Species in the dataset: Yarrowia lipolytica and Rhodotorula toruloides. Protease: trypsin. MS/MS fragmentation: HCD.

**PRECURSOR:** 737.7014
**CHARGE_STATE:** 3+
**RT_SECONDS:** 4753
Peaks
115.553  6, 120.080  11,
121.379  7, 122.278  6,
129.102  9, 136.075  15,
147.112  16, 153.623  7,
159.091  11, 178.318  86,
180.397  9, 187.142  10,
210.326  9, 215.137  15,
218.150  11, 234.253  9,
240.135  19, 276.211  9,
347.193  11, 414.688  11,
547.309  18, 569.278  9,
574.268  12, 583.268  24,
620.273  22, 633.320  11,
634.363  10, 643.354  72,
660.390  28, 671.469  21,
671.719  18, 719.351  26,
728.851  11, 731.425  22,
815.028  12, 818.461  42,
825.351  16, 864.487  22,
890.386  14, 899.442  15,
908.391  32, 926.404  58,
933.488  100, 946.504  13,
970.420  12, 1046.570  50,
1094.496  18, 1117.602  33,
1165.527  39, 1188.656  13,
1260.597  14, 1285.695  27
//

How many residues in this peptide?
It contains 21 residues.

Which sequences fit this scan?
{"LHEDWGSTPAAIDSALSLAEK": "99%"}

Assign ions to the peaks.
129.102 [y1-H2O]; 147.112 [y1]; 159.091 [immonium W]; 240.135 [int. PAA]; 347.193 [y3]; 547.309 [y5]; 574.268 [b11-H2O++]; 583.268 [b11++]; 643.354 [y13++]; 660.390 [y6]; 731.425 [y7]; 818.461 [y8]; 825.351 [b7]; 908.391 [b8-H2O]; 926.404 [b8]; 933.488 [y9]; 1046.570 [y10]; 1094.496 [b10]; 1117.602 [y11]; 1165.527 [b11]; 1188.656 [y12]; 1260.597 [b12-H2O]; 1285.695 [y13]